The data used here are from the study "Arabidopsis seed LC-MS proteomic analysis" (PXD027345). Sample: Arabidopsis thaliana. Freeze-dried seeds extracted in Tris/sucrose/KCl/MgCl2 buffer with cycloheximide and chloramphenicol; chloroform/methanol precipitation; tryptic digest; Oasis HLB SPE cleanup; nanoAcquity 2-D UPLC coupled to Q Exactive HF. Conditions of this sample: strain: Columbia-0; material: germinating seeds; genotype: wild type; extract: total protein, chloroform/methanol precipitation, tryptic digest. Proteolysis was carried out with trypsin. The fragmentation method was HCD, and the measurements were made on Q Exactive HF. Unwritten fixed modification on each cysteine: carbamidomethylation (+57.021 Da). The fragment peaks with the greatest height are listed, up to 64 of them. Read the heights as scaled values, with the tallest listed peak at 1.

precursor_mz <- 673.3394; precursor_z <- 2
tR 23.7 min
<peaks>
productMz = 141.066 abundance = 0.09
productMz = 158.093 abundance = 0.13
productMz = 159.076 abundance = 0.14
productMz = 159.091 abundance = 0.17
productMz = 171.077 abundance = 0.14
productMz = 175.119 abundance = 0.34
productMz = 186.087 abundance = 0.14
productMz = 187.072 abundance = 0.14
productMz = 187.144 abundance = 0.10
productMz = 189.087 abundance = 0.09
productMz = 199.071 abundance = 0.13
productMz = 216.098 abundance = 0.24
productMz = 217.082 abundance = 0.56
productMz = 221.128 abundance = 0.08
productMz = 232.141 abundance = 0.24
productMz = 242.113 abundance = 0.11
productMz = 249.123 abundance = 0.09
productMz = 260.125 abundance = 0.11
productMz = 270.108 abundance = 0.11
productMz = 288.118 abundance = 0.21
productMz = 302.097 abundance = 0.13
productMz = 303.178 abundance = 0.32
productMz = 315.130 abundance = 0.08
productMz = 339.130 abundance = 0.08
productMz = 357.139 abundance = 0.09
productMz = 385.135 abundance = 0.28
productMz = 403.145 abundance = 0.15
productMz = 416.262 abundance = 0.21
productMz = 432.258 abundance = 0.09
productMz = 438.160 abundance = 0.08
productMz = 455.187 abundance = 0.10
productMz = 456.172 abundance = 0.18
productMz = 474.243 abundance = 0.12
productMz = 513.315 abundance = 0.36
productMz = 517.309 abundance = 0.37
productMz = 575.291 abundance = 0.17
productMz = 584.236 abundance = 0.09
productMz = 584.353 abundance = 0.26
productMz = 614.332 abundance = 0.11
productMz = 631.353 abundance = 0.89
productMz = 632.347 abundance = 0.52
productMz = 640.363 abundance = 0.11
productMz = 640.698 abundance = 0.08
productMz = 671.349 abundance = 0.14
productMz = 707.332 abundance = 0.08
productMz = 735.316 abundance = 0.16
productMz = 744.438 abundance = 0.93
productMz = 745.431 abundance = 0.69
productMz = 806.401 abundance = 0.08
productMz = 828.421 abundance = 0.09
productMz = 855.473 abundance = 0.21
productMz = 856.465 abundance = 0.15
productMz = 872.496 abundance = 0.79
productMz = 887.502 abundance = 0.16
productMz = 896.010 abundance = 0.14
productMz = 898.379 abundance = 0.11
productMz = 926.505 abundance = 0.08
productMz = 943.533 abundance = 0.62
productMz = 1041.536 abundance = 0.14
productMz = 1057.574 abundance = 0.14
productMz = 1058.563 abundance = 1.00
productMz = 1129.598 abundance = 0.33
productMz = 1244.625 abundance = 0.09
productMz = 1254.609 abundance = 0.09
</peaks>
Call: TN[+0.9840]AN[+0.9840]AQINTLAGR
Estimated confidence: 99%
Mods: deamidation on N2 and deamidation on N4
Formula: C54H92N18O22
Share of listed intensity explained: 65%
Measured neutral mass: 1344.664 Da
Order not fixed by the main ion series: none
Ion assignments:
<peaks>
productMz = 141.066 abundance = 0.09 ion = unassigned
productMz = 158.093 abundance = 0.13 ion = y1-NH3
productMz = 159.076 abundance = 0.14 ion = N[+0.9840]A-CO internal
productMz = 159.091 abundance = 0.17 ion = unassigned
productMz = 171.077 abundance = 0.14 ion = unassigned
productMz = 175.119 abundance = 0.34 ion = y1
productMz = 186.087 abundance = 0.14 ion = unassigned
productMz = 187.072 abundance = 0.14 ion = N[+0.9840]A internal
productMz = 187.144 abundance = 0.10 ion = unassigned
productMz = 189.087 abundance = 0.09 ion = a2
productMz = 199.071 abundance = 0.13 ion = b2-H2O
productMz = 216.098 abundance = 0.24 ion = NT internal
productMz = 217.082 abundance = 0.56 ion = b2
productMz = 221.128 abundance = 0.08 ion = unassigned
productMz = 232.141 abundance = 0.24 ion = y2
productMz = 242.113 abundance = 0.11 ion = unassigned
productMz = 249.123 abundance = 0.09 ion = unassigned
productMz = 260.125 abundance = 0.11 ion = a3
productMz = 270.108 abundance = 0.11 ion = b3-H2O
productMz = 288.118 abundance = 0.21 ion = b3
productMz = 302.097 abundance = 0.13 ion = N[+0.9840]AN[+0.9840] internal
productMz = 303.178 abundance = 0.32 ion = y3
productMz = 315.130 abundance = 0.08 ion = N[+0.9840]AQ internal
productMz = 339.130 abundance = 0.08 ion = unassigned
productMz = 357.139 abundance = 0.09 ion = unassigned
productMz = 385.135 abundance = 0.28 ion = b4-H2O
productMz = 403.145 abundance = 0.15 ion = b4
productMz = 416.262 abundance = 0.21 ion = y4
productMz = 432.258 abundance = 0.09 ion = unassigned
productMz = 438.160 abundance = 0.08 ion = unassigned
productMz = 455.187 abundance = 0.10 ion = unassigned
productMz = 456.172 abundance = 0.18 ion = b5-H2O
productMz = 474.243 abundance = 0.12 ion = unassigned
productMz = 513.315 abundance = 0.36 ion = unassigned
productMz = 517.309 abundance = 0.37 ion = y5
productMz = 575.291 abundance = 0.17 ion = unassigned
productMz = 584.236 abundance = 0.09 ion = b6-H2O
productMz = 584.353 abundance = 0.26 ion = unassigned
productMz = 614.332 abundance = 0.11 ion = y6-NH3
productMz = 631.353 abundance = 0.89 ion = y6
productMz = 632.347 abundance = 0.52 ion = unassigned
productMz = 640.363 abundance = 0.11 ion = unassigned
productMz = 640.698 abundance = 0.08 ion = unassigned
productMz = 671.349 abundance = 0.14 ion = unassigned
productMz = 707.332 abundance = 0.08 ion = unassigned
productMz = 735.316 abundance = 0.16 ion = unassigned
productMz = 744.438 abundance = 0.93 ion = y7
productMz = 745.431 abundance = 0.69 ion = unassigned
productMz = 806.401 abundance = 0.08 ion = unassigned
productMz = 828.421 abundance = 0.09 ion = unassigned
productMz = 855.473 abundance = 0.21 ion = y8-NH3
productMz = 856.465 abundance = 0.15 ion = unassigned
productMz = 872.496 abundance = 0.79 ion = y8
productMz = 887.502 abundance = 0.16 ion = unassigned
productMz = 896.010 abundance = 0.14 ion = unassigned
productMz = 898.379 abundance = 0.11 ion = unassigned
productMz = 926.505 abundance = 0.08 ion = y9-NH3
productMz = 943.533 abundance = 0.62 ion = y9
productMz = 1041.536 abundance = 0.14 ion = y10-NH3
productMz = 1057.574 abundance = 0.14 ion = unassigned
productMz = 1058.563 abundance = 1.00 ion = y10
productMz = 1129.598 abundance = 0.33 ion = y11
productMz = 1244.625 abundance = 0.09 ion = y12
productMz = 1254.609 abundance = 0.09 ion = unassigned
</peaks>